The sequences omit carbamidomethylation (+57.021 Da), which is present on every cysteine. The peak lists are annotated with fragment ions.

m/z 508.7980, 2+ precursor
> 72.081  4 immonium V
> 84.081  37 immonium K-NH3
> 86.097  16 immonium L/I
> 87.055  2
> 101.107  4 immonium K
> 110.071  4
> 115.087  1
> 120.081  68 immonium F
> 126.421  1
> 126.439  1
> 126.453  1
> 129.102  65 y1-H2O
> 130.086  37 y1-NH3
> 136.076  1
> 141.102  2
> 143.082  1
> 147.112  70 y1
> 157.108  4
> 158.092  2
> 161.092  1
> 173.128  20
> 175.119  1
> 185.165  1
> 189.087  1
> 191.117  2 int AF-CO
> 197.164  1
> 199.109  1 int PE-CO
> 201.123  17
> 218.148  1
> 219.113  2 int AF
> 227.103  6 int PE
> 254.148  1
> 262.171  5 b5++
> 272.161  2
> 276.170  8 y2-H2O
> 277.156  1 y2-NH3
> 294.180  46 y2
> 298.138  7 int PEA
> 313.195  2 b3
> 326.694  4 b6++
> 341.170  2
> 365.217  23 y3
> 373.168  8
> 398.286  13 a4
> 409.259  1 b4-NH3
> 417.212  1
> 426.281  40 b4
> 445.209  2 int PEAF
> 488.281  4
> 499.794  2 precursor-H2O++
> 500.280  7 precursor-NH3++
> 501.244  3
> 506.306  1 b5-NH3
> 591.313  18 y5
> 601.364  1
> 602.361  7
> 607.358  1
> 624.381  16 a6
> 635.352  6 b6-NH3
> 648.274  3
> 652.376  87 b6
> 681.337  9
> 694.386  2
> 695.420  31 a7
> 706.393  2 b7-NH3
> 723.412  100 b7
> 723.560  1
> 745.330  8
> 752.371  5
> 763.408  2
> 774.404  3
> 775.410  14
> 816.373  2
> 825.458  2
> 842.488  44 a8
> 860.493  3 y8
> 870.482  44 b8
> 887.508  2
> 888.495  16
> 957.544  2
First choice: RGVIPEAFK
ID confidence: 99%
Modified residues: none
Formula: C47H77N13O12
Calculated monoisotopic mass: 1015.5815 Da
Mass error: -0.0 ppm
Backbone bonds with an ion: 7 of 8
Protein match: Uncharacterized protein (SMACR_05521, A0A8S8ZW50)
Location: 257-265
Observed mass: 1015.581 Da

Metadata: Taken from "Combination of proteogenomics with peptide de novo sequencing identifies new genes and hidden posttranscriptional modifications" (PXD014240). The sample comes from Sordaria macrospora. Sample conditions: strain: R19027 (wild type); genotype: wild type; genome: PRJNA391581; material: mycelium; time: 7 days; medium: BMM liquid medium; method: trypsin digestion, pH 8. The proteins had been digested by trypsin.